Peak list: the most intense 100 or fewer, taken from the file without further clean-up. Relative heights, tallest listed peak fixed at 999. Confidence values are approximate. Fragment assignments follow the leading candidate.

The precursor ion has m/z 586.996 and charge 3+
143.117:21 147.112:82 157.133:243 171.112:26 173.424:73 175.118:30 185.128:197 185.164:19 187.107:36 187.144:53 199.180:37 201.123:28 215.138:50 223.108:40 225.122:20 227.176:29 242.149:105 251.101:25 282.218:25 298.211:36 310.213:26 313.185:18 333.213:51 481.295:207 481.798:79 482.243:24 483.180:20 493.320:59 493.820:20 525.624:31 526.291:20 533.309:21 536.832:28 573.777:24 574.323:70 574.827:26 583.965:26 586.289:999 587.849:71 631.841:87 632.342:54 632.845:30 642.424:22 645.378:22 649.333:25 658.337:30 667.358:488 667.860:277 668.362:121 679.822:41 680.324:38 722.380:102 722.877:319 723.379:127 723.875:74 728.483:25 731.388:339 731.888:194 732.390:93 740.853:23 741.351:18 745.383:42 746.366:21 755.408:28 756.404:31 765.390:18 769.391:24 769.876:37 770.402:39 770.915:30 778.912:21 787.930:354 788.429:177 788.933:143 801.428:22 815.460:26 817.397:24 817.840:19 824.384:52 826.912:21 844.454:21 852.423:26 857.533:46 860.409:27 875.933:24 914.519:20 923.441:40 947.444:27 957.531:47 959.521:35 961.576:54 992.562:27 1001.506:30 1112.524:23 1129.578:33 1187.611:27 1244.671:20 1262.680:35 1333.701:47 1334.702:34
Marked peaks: 147.112 y1, 157.133 a2, 185.128 b2, 199.180 int. LL-CO, 215.138 y3-NH3++, 227.176 int. LL, 242.149 int. LQ, 298.211 b3, 310.213 int. PVL, 313.185 int. LQA, 333.213 y2, 481.295 y7++, 481.798 y7++ 13C, 525.624 y13+++, 574.323 y9++, 574.827 y9++ 13C, 631.841 y10++, 632.342 y10++ 13C, 632.845 y10++ 13C2, 642.424 y5, 667.358 y11++, 667.860 y11++ 13C, 668.362 y11++ 13C2, 722.380 y12-H2O++, 722.877 y12-NH3++, 723.379 y12-NH3++ 13C, 723.875 y12-NH3++ 13C2, 731.388 y12++, 731.888 y12++ 13C, 732.390 y12++ 13C2, 778.912 y13-H2O++, 787.930 y13++, 788.429 y13++ 13C, 788.933 y13++ 13C2, 961.576 y7, 1244.671 y10-H2O, 1262.680 y10, 1333.701 y11, 1334.702 y11 13C
Top hit: ALLQADADYRPVLK(+58.01)K, 0.75
Neutral mass: 1757.966 Da

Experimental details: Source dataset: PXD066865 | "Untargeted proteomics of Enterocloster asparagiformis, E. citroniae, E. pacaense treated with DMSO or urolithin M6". Digestion protease: trypsin. Spectrometer: Orbitrap Fusion.